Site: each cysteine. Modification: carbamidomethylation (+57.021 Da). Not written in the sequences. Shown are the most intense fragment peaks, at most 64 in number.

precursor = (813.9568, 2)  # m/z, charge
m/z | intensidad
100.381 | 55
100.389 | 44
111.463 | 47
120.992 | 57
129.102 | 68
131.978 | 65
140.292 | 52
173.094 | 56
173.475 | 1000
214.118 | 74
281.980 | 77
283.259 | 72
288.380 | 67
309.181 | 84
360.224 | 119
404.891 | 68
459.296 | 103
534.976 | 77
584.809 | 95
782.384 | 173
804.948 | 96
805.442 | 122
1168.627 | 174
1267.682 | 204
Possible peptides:
1) KGGPGITESDLLVVNK (confidence 60%)
2) something unlisted (confidence 40%)
Neutral mass: 1625.899 Da
Matched peaks:
| m/z | ion |
|---|---|
| 360.224 | y3 |
| 459.296 | y4 |
| 1168.627 | b12 |
| 584.809 | b12++ |
| 1267.682 | b13 |
| 129.102 | y1-H2O |
| 804.948 | parent-H2O++ |
| 805.442 | parent-NH3++ |

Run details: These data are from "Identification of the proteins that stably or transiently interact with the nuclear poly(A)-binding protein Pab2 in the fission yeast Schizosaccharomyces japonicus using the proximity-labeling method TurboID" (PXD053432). Derived from Schizosaccharomyces japonicus. The study asks which proteins stably or transiently associate with the nuclear poly(A)-binding protein Pab2 in fission yeast Schizosaccharomyces japonicus, as part of work on Pab2's role in centromeric heterochromatin. Biotinylated proteins from a strain expressing Pab2-TurboID were compared with those from the untagged parental strain. Experimental condition: material: vegetative cells; genotype: Pab2-TurboID fusion; treatment: bait: Pab2-TurboID proximity labeling; extract: streptavidin enrichment of biotinylated proteins. Proteins were cut into peptides with trypsin. Fragment spectra were generated by HCD and measured on Orbitrap Fusion.